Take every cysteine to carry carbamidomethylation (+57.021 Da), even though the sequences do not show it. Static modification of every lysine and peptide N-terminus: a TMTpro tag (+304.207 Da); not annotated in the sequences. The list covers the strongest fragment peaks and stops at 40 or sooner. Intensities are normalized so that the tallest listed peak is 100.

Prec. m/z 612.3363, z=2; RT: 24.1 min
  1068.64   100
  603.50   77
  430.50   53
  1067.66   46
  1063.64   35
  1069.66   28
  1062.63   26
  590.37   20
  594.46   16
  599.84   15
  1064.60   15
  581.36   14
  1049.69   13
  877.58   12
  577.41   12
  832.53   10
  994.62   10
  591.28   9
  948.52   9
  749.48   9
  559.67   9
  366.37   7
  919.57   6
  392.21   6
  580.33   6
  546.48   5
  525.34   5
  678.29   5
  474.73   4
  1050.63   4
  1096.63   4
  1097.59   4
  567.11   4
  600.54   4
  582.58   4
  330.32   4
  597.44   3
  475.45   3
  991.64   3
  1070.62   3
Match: SGQTAQATR (high)
Modified residues: only the fixed ones; Molecular formula: C43[13C]7H87N15[15N]2O18; Monoisotopic mass: 1222.6591 Da; Precursor error: -0.8 ppm; Intensity explained: 26%; Protein's organism: Streptomyces venezuelae
Labelled peaks:
y3-17	330.32
b1	392.21
y4	475.45
y5	546.48
b3	577.41
precursor-18^2	603.50
b5	749.48
y8	832.53
b6	877.58
b7	948.52
b8	1049.69
b8 iso1	1050.63

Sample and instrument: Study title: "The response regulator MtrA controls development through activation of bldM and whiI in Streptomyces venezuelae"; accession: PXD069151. Organism of origin: Streptomyces venezuelae. Experimental condition: strain: NRRL B-65442; material: mycelium from agar colonies; time: 5 days; mixed channels: wild type and mtrA deletion, each on MYM agar and R2YE agar; genome: NZ_CP018074.1. The peptides result from digestion with trypsin. Fragmentation: CID; instrument: Orbitrap Eclipse. Fragment m/z values are accurate only to about 0.5.